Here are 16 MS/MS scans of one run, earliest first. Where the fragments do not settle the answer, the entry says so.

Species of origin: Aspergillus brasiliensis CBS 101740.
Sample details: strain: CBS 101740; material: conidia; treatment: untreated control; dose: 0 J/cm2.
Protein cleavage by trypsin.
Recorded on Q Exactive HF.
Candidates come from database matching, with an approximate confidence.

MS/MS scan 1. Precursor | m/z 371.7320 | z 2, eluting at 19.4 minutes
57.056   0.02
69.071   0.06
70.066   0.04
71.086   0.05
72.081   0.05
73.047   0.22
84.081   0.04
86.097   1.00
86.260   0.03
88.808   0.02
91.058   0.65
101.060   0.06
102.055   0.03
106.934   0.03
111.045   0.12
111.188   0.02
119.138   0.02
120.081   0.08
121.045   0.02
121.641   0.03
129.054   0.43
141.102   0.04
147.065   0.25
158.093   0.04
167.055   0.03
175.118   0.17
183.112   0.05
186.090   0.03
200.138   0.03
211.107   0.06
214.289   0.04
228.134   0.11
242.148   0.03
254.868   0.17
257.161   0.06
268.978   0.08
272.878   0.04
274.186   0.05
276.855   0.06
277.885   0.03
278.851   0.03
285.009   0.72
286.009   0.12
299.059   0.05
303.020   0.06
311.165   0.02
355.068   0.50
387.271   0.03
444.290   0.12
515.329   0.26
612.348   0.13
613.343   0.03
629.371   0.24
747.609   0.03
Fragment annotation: 72.081: imm. V, 86.097: imm. L/I, 158.093: y1-NH3, 175.118: y1, 200.138: a2, 211.107: b2-NH3, 228.134: b2, 242.148: internal-AGI, 257.161: y2-NH3, 274.186: y2, 387.271: y3, 444.290: y4, 515.329: y5, 612.348: y6-NH3, 629.371: y6
Potential peptides:
1) INAGIVR, probability 99%
Mods: none
Calculated mass: 741.4497 Da
Error: -0.4 ppm
Matched intensity: 35%
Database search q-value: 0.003
Taxon: Aspergillus brasiliensis
Neutral mass: 741.449 Da
Residues whose order the peaks leave open: none

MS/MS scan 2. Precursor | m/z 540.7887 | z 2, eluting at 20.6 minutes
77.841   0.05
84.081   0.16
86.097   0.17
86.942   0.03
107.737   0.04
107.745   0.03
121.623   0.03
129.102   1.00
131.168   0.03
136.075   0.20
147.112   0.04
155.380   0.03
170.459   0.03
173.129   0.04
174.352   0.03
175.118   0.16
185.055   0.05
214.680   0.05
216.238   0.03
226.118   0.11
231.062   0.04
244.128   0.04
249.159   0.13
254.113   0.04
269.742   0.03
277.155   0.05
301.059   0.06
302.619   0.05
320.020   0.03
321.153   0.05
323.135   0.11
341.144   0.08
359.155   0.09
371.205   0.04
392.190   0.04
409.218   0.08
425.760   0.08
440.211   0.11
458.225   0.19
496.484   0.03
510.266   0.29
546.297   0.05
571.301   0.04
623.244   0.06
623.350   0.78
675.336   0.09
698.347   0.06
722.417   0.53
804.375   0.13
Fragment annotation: 84.081: imm. K-NH3, 86.097: imm. L/I, 136.075: imm. Y, 175.118: y1, 231.062: b2, 244.128: internal-DK, 277.155: b5-H2O²⁺, 321.153: y2-NH3, 341.144: b3-H2O, 359.155: b3, 392.190: y3-NH3, 409.218: y3, 425.760: y7²⁺, 440.211: b4-H2O, 458.225: b4, 510.266: y4, 571.301: b5, 623.350: y5, 722.417: y6
Potential peptides:
1) DDKVITAYR, probability 99%
Mods: none
Calculated mass: 1079.5611 Da
Error: +1.6 ppm
Matched intensity: 55%
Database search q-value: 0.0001
Neutral mass: 1079.563 Da
Residues whose order the peaks leave open: A7-Y8

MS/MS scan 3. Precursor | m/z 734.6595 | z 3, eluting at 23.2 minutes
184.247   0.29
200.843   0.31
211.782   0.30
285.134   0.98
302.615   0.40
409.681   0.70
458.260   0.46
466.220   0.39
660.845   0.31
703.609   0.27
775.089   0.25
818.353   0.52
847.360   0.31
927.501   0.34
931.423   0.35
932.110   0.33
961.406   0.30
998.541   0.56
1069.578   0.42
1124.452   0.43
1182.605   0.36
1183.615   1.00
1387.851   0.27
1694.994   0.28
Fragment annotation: 409.681: b7²⁺, 466.220: b8²⁺, 818.353: b7, 847.360: y7, 931.423: b8, 961.406: y8, 1124.452: y9
Potential peptides:
1) EHHSQAQLFYNSMSEHEK, probability 90%
Mods: none
Calculated mass: 2200.9596 Da
Error: -1.3 ppm
Matched intensity: 30%
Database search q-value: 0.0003
Taxon: Aspergillus brasiliensis
Neutral mass: 2200.957 Da
Residues whose order the peaks leave open: E1-Q7, S12-K18

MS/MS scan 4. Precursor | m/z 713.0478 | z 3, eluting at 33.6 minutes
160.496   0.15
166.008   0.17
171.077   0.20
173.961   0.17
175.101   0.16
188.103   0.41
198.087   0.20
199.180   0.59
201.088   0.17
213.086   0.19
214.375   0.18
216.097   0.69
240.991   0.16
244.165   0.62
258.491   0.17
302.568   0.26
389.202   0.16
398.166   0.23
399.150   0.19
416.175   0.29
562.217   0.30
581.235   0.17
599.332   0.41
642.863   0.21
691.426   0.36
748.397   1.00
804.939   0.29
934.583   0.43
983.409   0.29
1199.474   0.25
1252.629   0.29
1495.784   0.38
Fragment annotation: 188.103: a2, 198.087: b2-H2O, 201.088: internal-EA, 213.086: internal-PD, 216.097: b2, 244.165: y2, 398.166: b4-H2O, 399.150: b4-NH3, 416.175: b4, 562.217: internal-PDAYD, 691.426: internal-PSKKHL, 748.397: y13²⁺, 804.939: y14²⁺, 934.583: y8, 1495.784: y13
Potential peptides:
1) NTEAIIPDAYDPSKKHLPK, probability 90%
Mods: none
Calculated mass: 2136.1215 Da
Error: +0.0 ppm
Matched intensity: 59%
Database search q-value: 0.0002
Taxon: Aspergillus brasiliensis
Neutral mass: 2136.122 Da
Residues whose order the peaks leave open: N1-T2, E3-A4, P7-D11, P12-L17, P18-K19

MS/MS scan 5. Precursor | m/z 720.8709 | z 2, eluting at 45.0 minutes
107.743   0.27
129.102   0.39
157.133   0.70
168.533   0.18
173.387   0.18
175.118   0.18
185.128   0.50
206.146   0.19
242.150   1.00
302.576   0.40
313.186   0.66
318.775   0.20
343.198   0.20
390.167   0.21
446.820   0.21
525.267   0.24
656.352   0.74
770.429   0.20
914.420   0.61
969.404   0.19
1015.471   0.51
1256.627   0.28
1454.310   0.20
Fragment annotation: 129.102: y1-H2O, 157.133: a2, 185.128: b2, 242.150: b3, 313.186: b4, 343.198: internal-GAIT, 390.167: internal-PYE, 525.267: y4, 914.420: y7, 1015.471: y8
Potential peptides:
1) ALGAITPYETYNK, probability 99%
Mods: none
Calculated mass: 1439.7296 Da
Error: -1.7 ppm
Matched intensity: 59%
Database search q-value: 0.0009
Taxon: Aspergillus brasiliensis
Neutral mass: 1439.727 Da
Residues whose order the peaks leave open: A1-L2, P7-E9, T10-K13

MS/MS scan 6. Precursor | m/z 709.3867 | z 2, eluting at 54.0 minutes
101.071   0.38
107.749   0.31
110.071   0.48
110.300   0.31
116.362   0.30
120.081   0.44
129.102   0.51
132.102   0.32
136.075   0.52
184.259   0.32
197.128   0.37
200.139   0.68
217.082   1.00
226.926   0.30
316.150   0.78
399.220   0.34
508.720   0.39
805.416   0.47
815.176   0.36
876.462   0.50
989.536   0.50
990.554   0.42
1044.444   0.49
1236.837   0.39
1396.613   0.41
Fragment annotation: 101.071: imm. Q, 120.081: imm. F, 129.102: y1-H2O, 217.082: b2, 316.150: b3, 805.416: y8, 876.462: y9, 989.536: y10
Potential peptides:
1) SEVILAAGAFQSPK, probability 90%
Mods: none
Calculated mass: 1416.7613 Da
Error: -1.7 ppm
Matched intensity: 41%
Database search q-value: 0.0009
Taxon: Aspergillus brasiliensis
Neutral mass: 1416.759 Da
Residues whose order the peaks leave open: S1-E2, A7-K14

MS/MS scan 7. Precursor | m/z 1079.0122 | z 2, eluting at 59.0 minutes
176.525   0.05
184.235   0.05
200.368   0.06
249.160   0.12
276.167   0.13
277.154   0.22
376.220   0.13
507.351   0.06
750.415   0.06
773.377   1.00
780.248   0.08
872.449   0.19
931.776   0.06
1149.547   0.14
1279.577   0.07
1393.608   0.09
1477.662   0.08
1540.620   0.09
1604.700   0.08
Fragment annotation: 249.160: a2, 276.167: y2, 277.154: b2, 376.220: b3, 773.377: y7, 872.449: y8, 1149.547: y10, 1393.608: y12
Potential peptides:
1) YLVLQM(+15.99)DENYVPAAEETR, probability 90%
Mods: oxidation on M6
Calculated mass: 2156.0096 Da
Error: +0.1 ppm
Matched intensity: 73%
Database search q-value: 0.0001
Taxon: Aspergillus brasiliensis
Neutral mass: 2156.010 Da
Residues whose order the peaks leave open: Y1-L2, L4-M6, D7-E8, N9-Y10, P12-E16, T17-R18

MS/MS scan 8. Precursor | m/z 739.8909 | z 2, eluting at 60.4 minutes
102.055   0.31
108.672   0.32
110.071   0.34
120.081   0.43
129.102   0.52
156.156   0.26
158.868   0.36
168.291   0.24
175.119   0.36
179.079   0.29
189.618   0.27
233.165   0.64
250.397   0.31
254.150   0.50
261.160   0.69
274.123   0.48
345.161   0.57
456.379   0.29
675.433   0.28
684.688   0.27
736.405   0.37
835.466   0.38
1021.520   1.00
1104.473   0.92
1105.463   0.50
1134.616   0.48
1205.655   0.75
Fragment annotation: 102.055: imm. E, 175.119: y1, 274.123: b2, 345.161: b3, 736.405: y6, 835.466: y7, 1021.520: y9, 1134.616: y10, 1205.655: y11
Potential peptides:
1) IC(+57.02)AIGEVGEIYVR, probability 99%
Mods: carbamidomethylation on C2
Calculated mass: 1477.7599 Da
Error: +5.0 ppm
Matched intensity: 39%
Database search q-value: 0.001
Taxon: Aspergillus brasiliensis
Neutral mass: 1477.767 Da
Residues whose order the peaks leave open: I1-C2, G5-E6, G8-V12

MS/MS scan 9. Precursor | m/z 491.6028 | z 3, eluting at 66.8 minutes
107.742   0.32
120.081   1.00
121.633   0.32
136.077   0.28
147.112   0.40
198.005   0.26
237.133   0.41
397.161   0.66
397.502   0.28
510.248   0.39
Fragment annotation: 120.081: imm. F, 147.112: y1, 237.133: b2, 397.161: b3, 510.248: b4
Potential peptides:
1) VHC(+57.02)LLGDFSLALK, probability 90%
Mods: carbamidomethylation on C3
Calculated mass: 1471.7857 Da
Error: +0.6 ppm
Matched intensity: 66%
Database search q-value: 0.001
Taxon: Aspergillus brasiliensis
Neutral mass: 1471.787 Da
Residues whose order the peaks leave open: V1-H2, L5-L12

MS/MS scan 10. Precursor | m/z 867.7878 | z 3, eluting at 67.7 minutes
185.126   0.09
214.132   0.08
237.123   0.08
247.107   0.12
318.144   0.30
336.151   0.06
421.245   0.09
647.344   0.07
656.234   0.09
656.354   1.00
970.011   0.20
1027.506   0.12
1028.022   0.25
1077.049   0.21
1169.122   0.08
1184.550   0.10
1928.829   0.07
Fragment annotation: 185.126: internal-AI, 237.123: a2, 247.107: b2-H2O, 318.144: b3-H2O, 336.151: b3, 647.344: y11-H2O²⁺, 656.354: y11²⁺, 970.011: y18²⁺, 1077.049: y20²⁺, 1169.122: y22²⁺
Potential peptides:
1) YTAIVDGSGVIVDPQGLDREELVR, probability 60%
2) something unlisted, probability 40%
Neutral mass: 2600.342 Da

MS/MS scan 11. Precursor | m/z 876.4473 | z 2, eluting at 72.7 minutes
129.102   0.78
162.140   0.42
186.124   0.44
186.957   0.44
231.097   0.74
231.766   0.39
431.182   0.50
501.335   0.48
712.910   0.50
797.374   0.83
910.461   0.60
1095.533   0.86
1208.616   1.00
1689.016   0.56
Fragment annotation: 231.097: b2, 431.182: b4, 797.374: y7, 910.461: y8, 1095.533: y10, 1208.616: y11
Potential peptides:
1) TEAEIINAISYAEATR, probability 90%
Mods: none
Calculated mass: 1750.8737 Da
Error: +3.6 ppm
Matched intensity: 53%
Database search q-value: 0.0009
Taxon: Aspergillus brasiliensis
Neutral mass: 1750.880 Da
Residues whose order the peaks leave open: T1-E2, A3-E4, N7-A8, S10-R16

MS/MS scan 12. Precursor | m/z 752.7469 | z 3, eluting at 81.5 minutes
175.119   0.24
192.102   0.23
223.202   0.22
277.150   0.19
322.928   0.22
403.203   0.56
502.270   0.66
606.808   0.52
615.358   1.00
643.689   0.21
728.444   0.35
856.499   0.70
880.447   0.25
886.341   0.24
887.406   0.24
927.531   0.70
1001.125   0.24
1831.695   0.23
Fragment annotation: 175.119: y1, 403.203: y3, 502.270: y4, 606.808: b12-H2O²⁺, 615.358: y5, 728.444: y6, 856.499: y7, 927.531: y8
Potential peptides:
1) VDSLKAESVATEVAQLLVNNR, probability 90%
Mods: none
Calculated mass: 2255.2121 Da
Error: +3.0 ppm
Matched intensity: 68%
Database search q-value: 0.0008
Taxon: Aspergillus brasiliensis
Neutral mass: 2255.219 Da
Residues whose order the peaks leave open: V1-V13

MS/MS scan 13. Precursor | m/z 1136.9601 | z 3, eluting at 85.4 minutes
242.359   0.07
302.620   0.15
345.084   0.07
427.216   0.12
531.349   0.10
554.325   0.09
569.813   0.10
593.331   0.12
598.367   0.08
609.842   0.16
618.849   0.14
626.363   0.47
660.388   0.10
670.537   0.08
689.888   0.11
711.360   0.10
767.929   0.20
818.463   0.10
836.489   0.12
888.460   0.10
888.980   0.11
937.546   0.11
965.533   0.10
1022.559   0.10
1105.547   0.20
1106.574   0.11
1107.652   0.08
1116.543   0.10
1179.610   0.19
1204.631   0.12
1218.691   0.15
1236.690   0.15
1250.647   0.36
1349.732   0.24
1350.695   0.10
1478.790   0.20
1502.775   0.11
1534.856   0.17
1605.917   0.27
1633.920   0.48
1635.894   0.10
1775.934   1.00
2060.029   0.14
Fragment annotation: 427.216: internal-PSIE, 531.349: y5, 598.367: a6, 609.842: b12-H2O²⁺, 618.849: b12²⁺, 626.363: b6, 660.388: y6, 767.929: b16²⁺, 836.489: b8, 888.460: y16²⁺, 937.546: a9, 965.533: b9, 1022.559: b10, 1179.610: y10, 1218.691: b12-H2O, 1236.690: b12, 1250.647: y11, 1349.732: y12, 1478.790: y13, 1534.856: b16, 1605.917: a17, 1633.920: b17, 1775.934: y16
Potential peptides:
1) LRAEGVPIEGLTIGAGVPSIEVANEYIETLGIK, probability 90%
Mods: none
Calculated mass: 3407.8552 Da
Error: +1.0 ppm
Matched intensity: 70%
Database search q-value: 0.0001
Taxon: Aspergillus brasiliensis
Neutral mass: 3407.858 Da
Residues whose order the peaks leave open: L1-V6, P7-I8, L11-T12, I13-G16, P18-I20, N24-I27, T29-K33

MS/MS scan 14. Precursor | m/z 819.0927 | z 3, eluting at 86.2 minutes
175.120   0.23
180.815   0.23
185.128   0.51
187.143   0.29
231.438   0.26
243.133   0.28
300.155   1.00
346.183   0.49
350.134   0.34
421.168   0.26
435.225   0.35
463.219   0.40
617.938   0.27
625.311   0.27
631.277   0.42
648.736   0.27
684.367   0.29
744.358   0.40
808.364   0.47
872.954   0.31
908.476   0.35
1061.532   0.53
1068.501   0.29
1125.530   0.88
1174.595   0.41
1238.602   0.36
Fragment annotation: 175.120: y1, 185.128: b2, 243.133: internal-EL, 300.155: b3, 346.183: y4, 350.134: internal-ADY, 435.225: a4, 463.219: b4, 631.277: y7-CH4SO, 744.358: y8-CH4SO, 808.364: y8, 1061.532: y11-CH4SO, 1068.501: y10, 1125.530: y11, 1238.602: y12
Potential peptides:
1) IADYLAAELEKLGFIIM(+15.99)SDGGGR, probability 90%
Mods: oxidation on M17
Calculated mass: 2454.2465 Da
Error: +4.0 ppm
Matched intensity: 68%
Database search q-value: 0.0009
Taxon: Aspergillus brasiliensis
Neutral mass: 2454.256 Da
Residues whose order the peaks leave open: I1-A2, L5-K11, F14-I15, I16-D19

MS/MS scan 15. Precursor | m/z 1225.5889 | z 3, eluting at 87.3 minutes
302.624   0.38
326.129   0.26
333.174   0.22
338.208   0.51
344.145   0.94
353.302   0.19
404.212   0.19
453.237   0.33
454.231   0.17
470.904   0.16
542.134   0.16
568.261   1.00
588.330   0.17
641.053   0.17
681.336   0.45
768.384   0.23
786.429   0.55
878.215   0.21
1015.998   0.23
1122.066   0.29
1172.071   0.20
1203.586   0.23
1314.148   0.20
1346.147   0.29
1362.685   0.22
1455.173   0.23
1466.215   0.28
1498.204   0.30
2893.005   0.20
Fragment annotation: 333.174: y3, 338.208: b3, 344.145: internal-LDD, 404.212: y4, 453.237: b4, 568.261: b5, 588.330: y6, 681.336: b6, 768.384: b7, 786.429: y8, 1122.066: y21²⁺, 1203.586: y22²⁺, 1314.148: y25-CH4SO²⁺, 1346.147: y25²⁺
Potential peptides:
1) (-17.03)-QILDDLSSEGEVYNVFQQSLAGHDLM(+15.99)PTLAAGEK, probability 90%
Mods: cyclisation to pyroglutamate on the N-terminus and oxidation on M26
Calculated mass: 3673.7458 Da
Error: -0.2 ppm
Matched intensity: 63%
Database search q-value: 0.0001
Taxon: Aspergillus brasiliensis
Neutral mass: 3673.745 Da
Residues whose order the peaks leave open: Q1-L3, S8-E9, G10-V12, N14-M26, P27-T28, L29-A30, G32-K34

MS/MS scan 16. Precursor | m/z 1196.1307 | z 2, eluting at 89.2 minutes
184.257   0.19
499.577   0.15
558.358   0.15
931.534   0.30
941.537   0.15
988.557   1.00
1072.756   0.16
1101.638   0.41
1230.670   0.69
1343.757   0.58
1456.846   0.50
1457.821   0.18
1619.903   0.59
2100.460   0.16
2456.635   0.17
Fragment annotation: 931.534: y9, 988.557: y10, 1101.638: y11, 1230.670: y12, 1343.757: y13, 1456.846: y14, 1619.903: y15
Potential peptides:
1) GTGDIDNVYLLEIGPGTVLAAFR, probability 90%
Mods: none
Calculated mass: 2390.2482 Da
Error: -0.6 ppm
Matched intensity: 76%
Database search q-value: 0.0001
Taxon: Aspergillus brasiliensis
Neutral mass: 2390.247 Da
Residues whose order the peaks leave open: G1-V8, P15-R23